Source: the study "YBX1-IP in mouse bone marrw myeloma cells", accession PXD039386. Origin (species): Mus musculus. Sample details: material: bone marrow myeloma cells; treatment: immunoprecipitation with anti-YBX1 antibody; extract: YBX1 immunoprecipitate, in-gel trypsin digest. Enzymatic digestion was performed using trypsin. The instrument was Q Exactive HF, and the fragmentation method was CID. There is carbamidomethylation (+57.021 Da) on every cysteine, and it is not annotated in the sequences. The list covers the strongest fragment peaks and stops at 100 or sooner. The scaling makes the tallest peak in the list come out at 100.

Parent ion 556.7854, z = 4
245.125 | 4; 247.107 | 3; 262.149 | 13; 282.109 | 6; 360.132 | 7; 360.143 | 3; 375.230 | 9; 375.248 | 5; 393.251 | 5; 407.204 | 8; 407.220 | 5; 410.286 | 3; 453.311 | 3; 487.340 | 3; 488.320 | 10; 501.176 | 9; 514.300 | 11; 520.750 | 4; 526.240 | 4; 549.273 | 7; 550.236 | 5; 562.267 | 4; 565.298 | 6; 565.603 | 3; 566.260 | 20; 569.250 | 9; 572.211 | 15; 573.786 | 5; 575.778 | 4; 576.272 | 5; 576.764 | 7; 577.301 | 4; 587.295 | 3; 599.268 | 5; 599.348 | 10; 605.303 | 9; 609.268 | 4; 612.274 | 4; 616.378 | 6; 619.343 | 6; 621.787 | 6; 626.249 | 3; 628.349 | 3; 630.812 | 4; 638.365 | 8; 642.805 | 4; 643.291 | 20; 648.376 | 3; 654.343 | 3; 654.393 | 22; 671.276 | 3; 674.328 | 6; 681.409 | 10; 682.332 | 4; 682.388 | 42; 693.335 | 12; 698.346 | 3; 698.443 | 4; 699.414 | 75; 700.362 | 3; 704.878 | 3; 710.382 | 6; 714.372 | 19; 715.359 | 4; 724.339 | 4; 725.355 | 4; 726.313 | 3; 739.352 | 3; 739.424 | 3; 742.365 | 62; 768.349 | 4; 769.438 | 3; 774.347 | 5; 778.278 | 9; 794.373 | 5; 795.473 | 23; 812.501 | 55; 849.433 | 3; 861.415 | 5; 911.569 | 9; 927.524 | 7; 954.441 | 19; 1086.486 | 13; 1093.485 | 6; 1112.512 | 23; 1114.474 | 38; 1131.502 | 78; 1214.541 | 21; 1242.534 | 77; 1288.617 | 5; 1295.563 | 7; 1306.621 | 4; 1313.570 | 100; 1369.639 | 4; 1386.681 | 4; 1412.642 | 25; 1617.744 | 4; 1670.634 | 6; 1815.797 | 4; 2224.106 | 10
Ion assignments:
  262.149 y2 +SR
  488.320 y4 +LL
  699.414 y6 +QT(-18.01)
  812.501 y7 +L
  911.569 y8 +V
  407.204 b3 +SYR
  605.303 b5 +PT
  742.365 b6 +H
  954.441 b8 +PD
  1114.474 b9 +C
  1242.534 b10 +Q
  1313.570 b11 +A
  1412.642 b12 +V
  245.125 y2-NH3
  681.409 y6-H2O
  682.388 y6-NH3
  795.473 y7-NH3
  587.295 b5-H2O
  1295.563 b11-H2O
  714.372 a6
  1086.486 a9
  1214.541 a10
  360.132 internal-CQA
  501.176 internal-PDCQ
  572.211 internal-PDCQA
Assignment: SYRPTHPDCQAVLQT(-18.01)LLSR
Match probability: 0.85
Could also be: other (0.15)
Molecular formula: C96H154N30O29S; Monoisotopic mass: 2223.1219 Da; Mass error: -4.2 ppm; Matched intensity: 57%; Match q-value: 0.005; Protein: Trinucleotide repeat-containing gene 6B protein (Tnrc6b, Q8BKI2); Location: 629-647; Protein's organism: Mus musculus; Order not fixed by the main ion series: S1-R3, P4-T5, P7-D8, Q14-T15, S18-R19